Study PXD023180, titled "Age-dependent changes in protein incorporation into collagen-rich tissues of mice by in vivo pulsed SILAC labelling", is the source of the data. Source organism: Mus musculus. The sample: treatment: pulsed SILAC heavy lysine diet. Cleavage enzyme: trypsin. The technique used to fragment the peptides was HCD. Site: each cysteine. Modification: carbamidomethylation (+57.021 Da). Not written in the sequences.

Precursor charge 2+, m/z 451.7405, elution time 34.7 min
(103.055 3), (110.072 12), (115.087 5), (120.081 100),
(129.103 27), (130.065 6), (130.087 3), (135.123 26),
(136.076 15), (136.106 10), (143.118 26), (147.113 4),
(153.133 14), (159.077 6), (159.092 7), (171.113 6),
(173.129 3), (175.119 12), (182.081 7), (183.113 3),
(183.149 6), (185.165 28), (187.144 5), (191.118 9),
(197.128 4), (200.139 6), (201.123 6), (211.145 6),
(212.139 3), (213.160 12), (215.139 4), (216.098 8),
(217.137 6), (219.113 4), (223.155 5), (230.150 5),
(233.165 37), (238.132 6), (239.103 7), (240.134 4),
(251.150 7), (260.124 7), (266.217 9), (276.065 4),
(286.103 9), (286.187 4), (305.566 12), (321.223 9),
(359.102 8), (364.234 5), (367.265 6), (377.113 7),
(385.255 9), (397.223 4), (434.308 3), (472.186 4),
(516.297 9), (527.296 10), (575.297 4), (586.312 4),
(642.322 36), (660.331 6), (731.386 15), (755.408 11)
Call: FIDCTLK(+6.02)
Probability correct: 99%
Precursor error: -1.1 ppm
Share of listed intensity explained: 41%
Backbone bonds with an ion: 6 of 6
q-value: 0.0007
From protein: Kelch-like protein 41 (Klhl41, A2AUC9)
Location: 32-38
Observed mass: 901.466 Da
Residues the ladder does not order: none
Matched peaks: 120.081 [F immonium], 135.123 [y1-18], 136.106 [y1-17], 153.133 [y1], 233.165 [a2], 266.217 [y2], 359.102 [int DCT-18], 367.265 [y3], 377.113 [int DCT], 527.296 [y4], 642.322 [y5], 755.408 [y6]